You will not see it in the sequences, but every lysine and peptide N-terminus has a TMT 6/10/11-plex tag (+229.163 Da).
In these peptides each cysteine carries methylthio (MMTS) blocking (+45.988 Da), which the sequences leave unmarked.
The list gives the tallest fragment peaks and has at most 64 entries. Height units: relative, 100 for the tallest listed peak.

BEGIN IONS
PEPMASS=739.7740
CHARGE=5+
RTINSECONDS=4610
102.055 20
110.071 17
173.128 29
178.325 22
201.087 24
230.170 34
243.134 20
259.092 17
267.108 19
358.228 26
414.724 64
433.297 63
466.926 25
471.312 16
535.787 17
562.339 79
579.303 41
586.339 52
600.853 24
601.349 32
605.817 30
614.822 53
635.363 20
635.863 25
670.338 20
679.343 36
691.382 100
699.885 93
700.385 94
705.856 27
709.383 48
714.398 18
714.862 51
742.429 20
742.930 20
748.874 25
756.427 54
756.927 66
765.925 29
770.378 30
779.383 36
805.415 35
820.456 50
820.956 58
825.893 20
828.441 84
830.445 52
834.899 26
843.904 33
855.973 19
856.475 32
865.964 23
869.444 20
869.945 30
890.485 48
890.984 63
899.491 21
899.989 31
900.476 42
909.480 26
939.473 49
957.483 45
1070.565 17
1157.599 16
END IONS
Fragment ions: 433.30 (y2+), 562.34 (y3+), 691.38 (y4+), 828.44 (y5+), 414.72 (y5++), 957.48 (y6+), 1070.57 (y7+), 535.79 (y7++), 1157.60 (y8+), 579.30 (y8++), 614.82 (y9++), 679.34 (y10++), 714.86 (y11++), 779.38 (y12++), 843.90 (y13++), 358.23 (b1+), 471.31 (b2+), 586.34 (b3+), 714.40 (b4+), 600.85 (b6++), 748.87 (b8++), 805.42 (b9++), 869.44 (b10++), 939.47 (y6-H2O+), 605.82 (y9-H2O++), 670.34 (y10-H2O++), 705.86 (y11-H2O++), 770.38 (y12-H2O++), 834.90 (y13-H2O++), 635.36 (b7-H3PO4++), 699.89 (b8-H3PO4++), 756.43 (b9-H3PO4++), 820.46 (b10-H3PO4++), 855.97 (b11-H3PO4++), 899.49 (b12-H3PO4++), 201.09 (int(EA)), 243.13 (int(EL)), 259.09 (int(EE)), 267.11 (int(EH)), 102.06 (E immonium), 110.07 (H immonium), 230.17 (whole tag), 601.35 (b6++ iso1), 635.86 (b7-H3PO4++ iso1), 700.39 (b8-H3PO4++ iso1), 756.93 (b9-H3PO4++ iso1), 820.96 (b10-H3PO4++ iso1), 856.48 (b11-H3PO4++ iso1), 869.95 (b10++ iso1), 899.99 (b12-H3PO4++ iso1)
Peptide call: QIDQEKS[Phospho]ELQASLEEAEASLEHEEGK, 99%
Modifications: phosphorylation on S7 | Calculated monoisotopic mass: 3693.8231 Da | Explained intensity: 80% | Bonds covered: 20 of 25 | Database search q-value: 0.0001 | Order taken from the database: E5-K6, S7-E8, A11-L13, G25-K26

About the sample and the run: The sample originates from Mus musculus. Sample conditions: strain: C57BL/6J; material: quadriceps muscle; extract: TiO2 phosphopeptide enrichment (acetyl-lysine flow-through); sex: male; mixed groups: young, aged, aged + Corylin, pooled reference. Digested with trypsin. Recorded on Orbitrap Fusion Lumos.